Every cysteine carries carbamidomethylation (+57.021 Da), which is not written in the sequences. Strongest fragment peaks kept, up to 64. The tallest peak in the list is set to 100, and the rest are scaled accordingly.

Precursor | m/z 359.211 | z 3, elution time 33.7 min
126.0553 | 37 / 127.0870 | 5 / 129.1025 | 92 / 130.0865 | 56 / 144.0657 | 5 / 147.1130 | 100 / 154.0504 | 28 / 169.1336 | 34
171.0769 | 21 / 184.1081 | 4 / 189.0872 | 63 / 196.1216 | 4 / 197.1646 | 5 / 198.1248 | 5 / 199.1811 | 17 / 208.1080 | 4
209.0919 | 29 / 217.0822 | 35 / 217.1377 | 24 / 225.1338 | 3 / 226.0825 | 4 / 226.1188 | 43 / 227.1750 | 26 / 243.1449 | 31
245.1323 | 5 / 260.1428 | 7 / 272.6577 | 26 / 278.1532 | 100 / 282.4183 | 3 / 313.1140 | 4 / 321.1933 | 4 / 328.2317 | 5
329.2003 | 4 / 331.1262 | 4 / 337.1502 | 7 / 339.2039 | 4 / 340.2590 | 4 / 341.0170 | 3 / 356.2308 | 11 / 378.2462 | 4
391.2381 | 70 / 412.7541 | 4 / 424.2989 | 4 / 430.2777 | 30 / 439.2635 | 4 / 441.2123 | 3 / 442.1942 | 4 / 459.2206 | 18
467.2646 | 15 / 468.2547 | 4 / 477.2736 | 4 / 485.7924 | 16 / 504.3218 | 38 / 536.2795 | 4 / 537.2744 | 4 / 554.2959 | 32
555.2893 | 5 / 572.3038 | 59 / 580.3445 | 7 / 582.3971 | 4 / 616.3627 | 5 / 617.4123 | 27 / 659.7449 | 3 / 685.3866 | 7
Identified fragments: {"y1+": 147.11, "y2+": 278.15, "y3+": 391.24, "y3++": 196.12, "y4+": 504.32, "y5+": 617.41, "y7++": 430.28, "b2+": 217.08, "b3+": 331.13, "b4+": 459.22, "b5+": 572.30, "b6+": 685.39, "y1-H2O+": 129.10, "y1-NH3+": 130.09, "y2-H2O+": 260.14, "y8-H2O++": 485.79, "b3-H2O+": 313.11, "b4-H2O+": 441.21, "b4-NH3+": 442.19, "b5-H2O+": 554.30, "a2+": 189.09, "int. LI-CO": 199.18, "int. LM-CO": 217.14, "int. LI": 227.18, "int. NK": 243.14, "int. LM": 245.13, "int. LIL": 340.26, "int. NKL": 356.23}
Putative peptide: SENKLILMK - 99%
Mods: none; Molecular formula: C47H86N12O14S; Calculated monoisotopic mass: 1074.6107 Da; Matched intensity: 72%; From protein: RUN and FYVE domain-containing protein 2 (RUFY2, Q8WXA3); Taxon: Homo sapiens; Precursor neutral mass: 1074.611 Da; Order not shown by the fragments: S1-E2

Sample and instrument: Organism: Homo sapiens. The enzyme used for digestion was trypsin. Method used for fragmentation: HCD.